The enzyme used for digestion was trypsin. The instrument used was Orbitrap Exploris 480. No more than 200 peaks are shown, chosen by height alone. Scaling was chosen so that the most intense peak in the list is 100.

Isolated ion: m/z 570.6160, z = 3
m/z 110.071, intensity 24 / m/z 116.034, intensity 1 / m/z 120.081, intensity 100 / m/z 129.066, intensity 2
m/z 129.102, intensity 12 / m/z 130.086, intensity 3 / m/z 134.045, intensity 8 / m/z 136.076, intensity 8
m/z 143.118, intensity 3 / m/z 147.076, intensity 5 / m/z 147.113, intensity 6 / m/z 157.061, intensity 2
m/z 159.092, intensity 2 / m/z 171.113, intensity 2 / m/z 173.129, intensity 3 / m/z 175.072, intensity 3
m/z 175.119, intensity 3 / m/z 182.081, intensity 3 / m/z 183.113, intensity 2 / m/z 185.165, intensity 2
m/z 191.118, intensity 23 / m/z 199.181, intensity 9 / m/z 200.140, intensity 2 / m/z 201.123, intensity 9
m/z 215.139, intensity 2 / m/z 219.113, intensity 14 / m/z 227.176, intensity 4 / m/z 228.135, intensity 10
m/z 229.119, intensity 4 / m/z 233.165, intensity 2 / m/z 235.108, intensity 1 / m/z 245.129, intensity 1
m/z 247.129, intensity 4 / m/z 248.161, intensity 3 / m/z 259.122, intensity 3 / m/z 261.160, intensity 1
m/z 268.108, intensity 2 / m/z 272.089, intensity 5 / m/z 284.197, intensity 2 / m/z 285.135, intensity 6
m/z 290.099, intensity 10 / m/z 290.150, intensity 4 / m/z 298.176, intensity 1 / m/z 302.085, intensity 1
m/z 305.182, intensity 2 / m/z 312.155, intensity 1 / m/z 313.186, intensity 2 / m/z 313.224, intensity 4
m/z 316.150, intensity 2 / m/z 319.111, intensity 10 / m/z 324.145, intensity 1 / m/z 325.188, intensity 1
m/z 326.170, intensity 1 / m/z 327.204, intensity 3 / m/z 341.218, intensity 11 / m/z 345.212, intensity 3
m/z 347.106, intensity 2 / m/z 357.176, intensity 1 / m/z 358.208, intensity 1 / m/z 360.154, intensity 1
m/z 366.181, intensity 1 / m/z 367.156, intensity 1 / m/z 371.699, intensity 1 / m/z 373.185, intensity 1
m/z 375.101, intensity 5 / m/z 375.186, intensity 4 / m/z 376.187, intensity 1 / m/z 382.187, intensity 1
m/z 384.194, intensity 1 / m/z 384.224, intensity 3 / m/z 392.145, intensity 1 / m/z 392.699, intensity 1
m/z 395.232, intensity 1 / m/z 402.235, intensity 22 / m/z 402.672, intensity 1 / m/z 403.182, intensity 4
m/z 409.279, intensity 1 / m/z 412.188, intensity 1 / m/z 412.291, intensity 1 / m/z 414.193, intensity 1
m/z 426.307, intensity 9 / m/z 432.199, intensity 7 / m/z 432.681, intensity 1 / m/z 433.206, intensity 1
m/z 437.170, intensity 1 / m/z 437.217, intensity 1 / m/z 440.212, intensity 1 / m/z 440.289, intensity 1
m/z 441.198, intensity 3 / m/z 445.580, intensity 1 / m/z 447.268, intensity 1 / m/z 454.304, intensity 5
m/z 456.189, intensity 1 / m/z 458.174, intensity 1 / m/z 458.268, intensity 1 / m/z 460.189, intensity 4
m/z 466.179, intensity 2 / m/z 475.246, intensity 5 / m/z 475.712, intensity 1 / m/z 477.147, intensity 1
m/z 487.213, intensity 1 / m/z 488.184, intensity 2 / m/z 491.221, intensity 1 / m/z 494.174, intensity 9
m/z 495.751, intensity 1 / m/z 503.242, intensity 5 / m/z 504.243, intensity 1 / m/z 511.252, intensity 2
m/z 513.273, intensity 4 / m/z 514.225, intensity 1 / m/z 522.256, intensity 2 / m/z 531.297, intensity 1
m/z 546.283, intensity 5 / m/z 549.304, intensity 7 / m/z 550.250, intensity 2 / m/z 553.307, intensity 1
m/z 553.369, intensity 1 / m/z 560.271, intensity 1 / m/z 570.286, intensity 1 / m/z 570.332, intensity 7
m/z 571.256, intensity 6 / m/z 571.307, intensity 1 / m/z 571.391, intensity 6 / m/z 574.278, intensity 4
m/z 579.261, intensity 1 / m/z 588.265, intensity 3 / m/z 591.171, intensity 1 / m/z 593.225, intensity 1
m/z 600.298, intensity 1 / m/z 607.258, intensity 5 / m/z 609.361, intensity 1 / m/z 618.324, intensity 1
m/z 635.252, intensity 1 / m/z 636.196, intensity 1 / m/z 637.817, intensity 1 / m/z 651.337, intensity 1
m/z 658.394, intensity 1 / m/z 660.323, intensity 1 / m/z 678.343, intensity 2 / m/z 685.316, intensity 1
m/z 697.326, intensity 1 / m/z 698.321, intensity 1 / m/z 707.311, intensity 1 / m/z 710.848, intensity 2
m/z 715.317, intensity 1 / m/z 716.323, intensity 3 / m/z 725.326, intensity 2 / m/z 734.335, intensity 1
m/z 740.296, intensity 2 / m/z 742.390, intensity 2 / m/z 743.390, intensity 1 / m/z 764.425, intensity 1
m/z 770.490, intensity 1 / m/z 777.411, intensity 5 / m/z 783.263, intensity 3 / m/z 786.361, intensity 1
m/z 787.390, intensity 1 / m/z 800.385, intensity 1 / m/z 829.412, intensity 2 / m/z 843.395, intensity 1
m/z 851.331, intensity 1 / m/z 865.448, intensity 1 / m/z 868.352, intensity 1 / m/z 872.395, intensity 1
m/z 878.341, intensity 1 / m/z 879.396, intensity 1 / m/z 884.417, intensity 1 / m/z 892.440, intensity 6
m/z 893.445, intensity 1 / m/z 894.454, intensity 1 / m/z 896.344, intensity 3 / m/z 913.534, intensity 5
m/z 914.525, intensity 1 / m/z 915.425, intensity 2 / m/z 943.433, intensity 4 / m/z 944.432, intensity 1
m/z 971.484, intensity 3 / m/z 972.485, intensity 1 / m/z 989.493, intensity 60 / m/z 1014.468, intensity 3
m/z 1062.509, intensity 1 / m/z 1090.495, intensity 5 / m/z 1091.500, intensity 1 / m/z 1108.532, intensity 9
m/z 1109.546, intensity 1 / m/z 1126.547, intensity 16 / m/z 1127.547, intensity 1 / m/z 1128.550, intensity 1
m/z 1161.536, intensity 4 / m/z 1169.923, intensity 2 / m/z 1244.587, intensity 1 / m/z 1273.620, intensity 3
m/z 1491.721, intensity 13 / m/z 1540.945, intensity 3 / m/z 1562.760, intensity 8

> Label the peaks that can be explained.
m/z 147.113: y1 +K
m/z 248.161: y2 +T
m/z 305.182: y3 +G
m/z 402.235: y4 +P
m/z 549.304: y5 +F
m/z 678.343: y6 +E
m/z 777.411: y7 +V
m/z 892.440: y8 +D
m/z 989.493: y9 +P
m/z 1126.547: y10 +H
m/z 1273.620: y11 +F
m/z 710.848: y12++ +F
m/z 1491.721: y13 +A
m/z 1562.760: y14 +A
m/z 219.113: b2 +FA
m/z 290.150: b3 +A
m/z 437.217: b4 +F
m/z 1161.536: b10
m/z 129.102: y1-H2O
m/z 130.086: y1-NH3
m/z 384.224: y4-H2O
m/z 531.297: y5-H2O
m/z 971.484: y9-H2O
m/z 1108.532: y10-H2O
m/z 800.385: b7-H2O
m/z 191.118: a2
m/z 201.123: internal VE-CO
m/z 229.119: internal VE
m/z 245.129: internal FP
m/z 285.135: internal FH
m/z 312.155: internal PDV
m/z 366.181: internal AFF
m/z 376.187: internal VEF
m/z 382.187: internal FHP
m/z 441.198: internal PDVE
m/z 503.242: internal AFFH
m/z 588.265: internal PDVEF
m/z 685.316: internal PDVEFP
m/z 110.071: imm H
m/z 120.081: imm F
m/z 504.243: internal AFFH isotope
m/z 893.445: y8 isotope
m/z 972.485: y9-H2O isotope
m/z 1127.547: y10 isotope
m/z 1128.550: y10 2nd isotope

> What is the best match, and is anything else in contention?
FAAFFHPDVEFPGTK
Confidence: 0.99

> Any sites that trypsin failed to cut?
No.